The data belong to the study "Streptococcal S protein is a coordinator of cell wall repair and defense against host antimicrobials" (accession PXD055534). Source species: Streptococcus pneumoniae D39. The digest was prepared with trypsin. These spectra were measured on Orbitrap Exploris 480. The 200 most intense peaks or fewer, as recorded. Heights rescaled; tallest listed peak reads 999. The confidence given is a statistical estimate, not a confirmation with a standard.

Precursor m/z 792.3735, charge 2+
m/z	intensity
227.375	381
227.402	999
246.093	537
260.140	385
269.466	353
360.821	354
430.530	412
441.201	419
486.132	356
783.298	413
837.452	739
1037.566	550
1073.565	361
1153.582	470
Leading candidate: MNADDTVTIYDVAR
Certainty: tentative, 60%
Runners-up: anything else, tentative, 40%
Fragment ions: b2 (246.093), y7 (837.452), y9 (1037.566)